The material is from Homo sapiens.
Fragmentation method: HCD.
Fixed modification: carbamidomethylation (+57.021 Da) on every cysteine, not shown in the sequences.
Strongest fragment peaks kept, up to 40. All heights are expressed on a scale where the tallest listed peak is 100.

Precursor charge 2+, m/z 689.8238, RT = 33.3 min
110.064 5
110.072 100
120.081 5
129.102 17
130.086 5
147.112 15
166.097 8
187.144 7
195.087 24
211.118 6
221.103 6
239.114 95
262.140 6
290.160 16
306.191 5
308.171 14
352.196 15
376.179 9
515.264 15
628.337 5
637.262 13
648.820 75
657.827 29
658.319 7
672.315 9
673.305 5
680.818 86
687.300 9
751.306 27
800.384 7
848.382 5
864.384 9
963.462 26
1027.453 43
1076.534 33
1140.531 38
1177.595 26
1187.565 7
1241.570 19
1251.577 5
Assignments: Imm-H = 110.072, y1-H2O+ = 129.102, y1-NH3+ = 130.086, y1+ = 147.112, a2+ = 211.118, b2-H2O+ = 221.103, b2+ = 239.114, y2+ = 262.140, b3+ = 352.196, y3+ = 376.179, b4+ = 515.264, b5+ = 628.337, y5+ = 637.262, prec-CH4SO++ = 657.827, prec-H2O++ = 680.818, y6-CH4SO+ = 687.300, y6+ = 751.306, y7-CH4SO+ = 800.384, y7+ = 864.384, y8+ = 1027.453, y9-CH4SO+ = 1076.534, y9+ = 1140.531, y10+ = 1241.570
Likeliest peptide: HTIYINNM[+15.9949]NDK
Assignment confidence: 99%
Molecular formula: C58H91N17O20S; Calculated monoisotopic mass: 1377.6347 Da; Precursor mass error: -1.2 ppm; Intensity explained: 71%; Bonds covered: 9 of 10; Protein: U2 small nuclear ribonucleoprotein B'' (SNRPB2, P08579); Species: Homo sapiens; Order not fixed by the main ion series: N7-M8